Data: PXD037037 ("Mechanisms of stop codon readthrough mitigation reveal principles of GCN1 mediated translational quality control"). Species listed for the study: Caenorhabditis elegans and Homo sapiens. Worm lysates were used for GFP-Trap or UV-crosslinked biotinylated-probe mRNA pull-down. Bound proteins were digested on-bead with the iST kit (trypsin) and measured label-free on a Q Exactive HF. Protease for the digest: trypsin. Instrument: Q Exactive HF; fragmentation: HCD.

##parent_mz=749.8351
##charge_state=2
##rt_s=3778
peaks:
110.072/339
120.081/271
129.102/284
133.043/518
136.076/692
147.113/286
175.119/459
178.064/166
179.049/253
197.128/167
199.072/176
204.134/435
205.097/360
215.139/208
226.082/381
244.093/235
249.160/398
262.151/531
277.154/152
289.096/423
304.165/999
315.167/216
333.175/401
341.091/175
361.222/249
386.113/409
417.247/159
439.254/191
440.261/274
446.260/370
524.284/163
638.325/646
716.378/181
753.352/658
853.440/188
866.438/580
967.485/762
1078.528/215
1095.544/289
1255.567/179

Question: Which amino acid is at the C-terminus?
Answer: Arginine, R.

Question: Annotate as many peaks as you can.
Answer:
133.043	imm. C(cam)
136.076	imm. Y
175.119	y1
197.128	TL-H2O internal
215.139	TL internal
226.082	b2-H2O
244.093	b2
262.151	y2
289.096	C(cam)Q internal
361.222	y3
386.113	b3-H2O
524.284	y4
638.325	y5
753.352	y6
866.438	y7
967.485	y8
1095.544	y9
1255.567	y10

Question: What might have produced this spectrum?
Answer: ENC(cam)QTLDNYVSR
Match probability: 0.99

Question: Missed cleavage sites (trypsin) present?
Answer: Missed sites: 0.